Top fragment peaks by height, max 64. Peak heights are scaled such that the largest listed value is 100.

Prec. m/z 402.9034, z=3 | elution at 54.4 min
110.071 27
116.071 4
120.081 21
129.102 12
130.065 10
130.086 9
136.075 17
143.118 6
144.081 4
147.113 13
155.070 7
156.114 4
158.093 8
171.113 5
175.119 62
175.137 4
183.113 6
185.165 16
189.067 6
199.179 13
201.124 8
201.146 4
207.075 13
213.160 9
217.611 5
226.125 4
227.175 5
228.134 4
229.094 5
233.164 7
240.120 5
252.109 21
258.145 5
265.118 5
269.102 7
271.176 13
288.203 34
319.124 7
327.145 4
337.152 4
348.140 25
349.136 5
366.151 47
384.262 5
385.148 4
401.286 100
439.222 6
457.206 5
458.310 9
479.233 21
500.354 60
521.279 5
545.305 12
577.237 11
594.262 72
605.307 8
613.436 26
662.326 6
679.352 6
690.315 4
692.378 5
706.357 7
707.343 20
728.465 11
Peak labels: 175.119 [y1], 288.203 [y2], 401.286 [y3], 201.146 [y3(2+)], 500.354 [y4], 613.436 [y5], 728.465 [y6], 252.109 [b2], 366.151 [b3], 479.233 [b4], 240.120 [b4(2+)], 594.262 [b5], 707.343 [b6], 158.093 [y1-17], 271.176 [y2-17], 384.262 [y3-17], 348.140 [b3-18], 577.237 [b5-17], 690.315 [b6-17], 679.352 [a6], 185.165 [internal LV-28], 199.179 [internal II-28], 213.160 [internal LV], 227.175 [internal II], 228.134 [internal NL], 229.094 [internal NN], 457.206 [internal NNLD], 110.071 [imm H]
Top candidate: HNNLDLVIIR
Certainty: confident, 99%
Calculated monoisotopic mass: 1205.6881 Da
Mass error: +0.3 ppm
Intensity explained: 71%
Backbone bonds with an ion: 8 of 9
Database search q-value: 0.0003
Protein: Isocitrate dehydrogenase [NAD] subunit beta, mitochondrial (IDH3B, O43837)
Observed mass: 1205.688 Da

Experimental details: Organism of origin: Homo sapiens. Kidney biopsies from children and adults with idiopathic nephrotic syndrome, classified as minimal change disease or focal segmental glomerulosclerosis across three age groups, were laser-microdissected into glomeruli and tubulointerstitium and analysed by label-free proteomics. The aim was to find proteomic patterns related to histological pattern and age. The sample: material: laser-microdissected kidney biopsy tissue (FFPE); clinical group: idiopathic nephrotic syndrome. The enzyme used for digestion was trypsin. Tandem mass spectra were obtained on Orbitrap Exploris 480 by means of HCD fragmentation.